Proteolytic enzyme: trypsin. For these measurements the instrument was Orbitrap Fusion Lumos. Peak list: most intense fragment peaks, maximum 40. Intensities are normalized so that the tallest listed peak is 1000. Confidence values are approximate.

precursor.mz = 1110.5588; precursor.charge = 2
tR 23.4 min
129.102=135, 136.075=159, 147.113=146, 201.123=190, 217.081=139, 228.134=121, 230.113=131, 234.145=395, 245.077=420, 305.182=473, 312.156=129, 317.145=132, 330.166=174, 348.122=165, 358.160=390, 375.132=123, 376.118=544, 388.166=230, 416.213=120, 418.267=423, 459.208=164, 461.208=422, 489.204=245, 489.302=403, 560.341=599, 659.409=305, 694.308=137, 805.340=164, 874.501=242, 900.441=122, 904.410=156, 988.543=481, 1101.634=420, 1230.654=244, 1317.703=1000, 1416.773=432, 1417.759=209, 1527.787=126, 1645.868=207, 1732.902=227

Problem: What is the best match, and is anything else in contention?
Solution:
1) MNEISTQVSELNSQVAALASK: 0.99

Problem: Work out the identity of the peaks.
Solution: y(1)-H2O at 129.102; y(1) at 147.113; int IS at 201.123; int SE at 217.081; int QV at 228.134; int TQ at 230.113; y(2) at 234.145; y(3) at 305.182; int EIS-H2O at 312.156; int STQ at 317.145; int EIS at 330.166; b(3) at 375.132; int STQV at 416.213; y(4) at 418.267; y(5) at 489.302; y(6) at 560.341; y(7) at 659.409; y(9) at 874.501; y(10) at 988.543; y(11) at 1101.634; y(12) at 1230.654; y(13) at 1317.703; y(14) at 1416.773; y(15)-NH3 at 1527.787; y(16) at 1645.868; y(17) at 1732.902

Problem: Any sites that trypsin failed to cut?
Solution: None were missed.

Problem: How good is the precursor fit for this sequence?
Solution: Theoretical m/z = 1110.5625, thus error = -3.3 ppm.

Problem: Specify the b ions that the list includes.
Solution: b3.

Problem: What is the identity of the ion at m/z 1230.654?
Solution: The peak at m/z 1230.654 is y(12): the last 12 residues (ELNSQVAALASK), charge 1+.